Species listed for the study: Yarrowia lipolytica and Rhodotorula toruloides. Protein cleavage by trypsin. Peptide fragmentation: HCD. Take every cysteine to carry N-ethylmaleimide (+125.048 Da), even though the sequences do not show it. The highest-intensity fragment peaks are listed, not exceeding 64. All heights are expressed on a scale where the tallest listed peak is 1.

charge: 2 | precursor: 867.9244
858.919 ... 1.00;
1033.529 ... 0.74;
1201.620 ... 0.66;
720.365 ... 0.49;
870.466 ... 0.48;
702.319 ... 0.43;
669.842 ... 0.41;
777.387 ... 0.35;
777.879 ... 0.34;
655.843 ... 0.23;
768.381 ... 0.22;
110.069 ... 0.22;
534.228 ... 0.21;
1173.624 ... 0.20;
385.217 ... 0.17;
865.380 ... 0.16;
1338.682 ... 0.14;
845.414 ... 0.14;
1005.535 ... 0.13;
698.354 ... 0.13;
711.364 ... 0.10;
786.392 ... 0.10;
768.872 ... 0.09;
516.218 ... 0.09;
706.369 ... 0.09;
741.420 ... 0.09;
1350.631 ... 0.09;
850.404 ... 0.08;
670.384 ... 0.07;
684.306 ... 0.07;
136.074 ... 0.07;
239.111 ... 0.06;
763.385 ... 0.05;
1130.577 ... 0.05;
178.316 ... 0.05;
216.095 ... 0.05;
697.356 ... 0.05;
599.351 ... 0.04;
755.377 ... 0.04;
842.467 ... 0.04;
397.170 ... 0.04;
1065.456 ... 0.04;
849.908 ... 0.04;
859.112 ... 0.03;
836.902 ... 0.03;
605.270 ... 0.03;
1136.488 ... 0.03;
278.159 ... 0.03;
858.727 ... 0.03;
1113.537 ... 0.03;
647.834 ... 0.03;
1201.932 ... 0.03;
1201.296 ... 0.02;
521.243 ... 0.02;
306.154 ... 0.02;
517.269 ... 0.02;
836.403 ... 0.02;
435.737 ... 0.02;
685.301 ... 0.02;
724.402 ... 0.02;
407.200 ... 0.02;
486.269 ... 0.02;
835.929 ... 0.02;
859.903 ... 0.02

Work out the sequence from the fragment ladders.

Precursor m/z = 867.9244, charge = 2+, neutral mass = 1733.834 Da.

y-ion series, C-terminus onward, starting at 19.018 (water plus a proton):
y? 397.170: +378.152 = a gap, not read here
y? 534.228: +137.058 = H
y? 605.270: +71.042 = A
y? 702.319: +97.049 = P
y? 865.380: +163.061 = Y
y? 1065.456: +200.076 = a gap consistent with A + E
y? 1136.488: +71.032 = A
y? 1350.631: +214.143 = a gap consistent with L/I + T
Gap between the last y ion and the whole peptide (MH+): 384.21 = a gap, not read here

b series read N-terminus first; origin at a proton (1.007):
b? 385.217: +384.210 = a gap, not read here
b? 486.269: +101.052 = T
b? 599.351: +113.082 = L/I
b? 670.384: +71.033 = A
b? 741.420: +71.036 = A
b? 870.466: +129.046 = E
b? 1033.529: +163.063 = Y
b? 1130.577: +97.048 = P
b? 1201.620: +71.043 = A
b? 1338.682: +137.062 = H
Step from the last b ion to MH+ less water: 378.15 = a gap, not read here

These singly charged ions give only part of the sequence: [gap 384.210]TLAAEYPAH[gap 378.152]. L stands for leucine or isoleucine, which have the same mass.

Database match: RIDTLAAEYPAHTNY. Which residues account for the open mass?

384.210 = RID (calculated 384.212)
378.152 = TNY (calculated 378.154)
The whole peptide comes to 1733.837 Da, against 1733.834 measured.

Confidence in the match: very strong, 99%
Assignments: 110.069 is imm. H; 136.074 is imm. Y; 216.095 is internal TN; 239.111 is internal HT; 306.154 is internal PAH; 385.217 is b3; 397.170 is y3; 407.200 is internal PAHT; 435.737 is b8(2+); 486.269 is b4; 516.218 is y4-H2O; 517.269 is b9(2+); 521.243 is internal PAHTN; 534.228 is y4; 599.351 is b5; 605.270 is y5; 669.842 is b12(2+); 670.384 is b6; 684.306 is y6-H2O; 685.301 is y6-NH3; 702.319 is y6; 711.364 is b13-H2O(2+); 720.365 is b13(2+); 724.402 is b7-NH3; 741.420 is b7; 768.381 is b14-H2O(2+); 768.872 is b14-NH3(2+); 777.387 is b14(2+); 842.467 is a8; 858.919 is prec-H2O(2+); 865.380 is y7; 870.466 is b8; 1005.535 is a9; 1033.529 is b9; 1065.456 is y9; 1130.577 is b10; 1136.488 is y10; 1173.624 is a11; 1201.620 is b11; 1338.682 is b12; 1350.631 is y12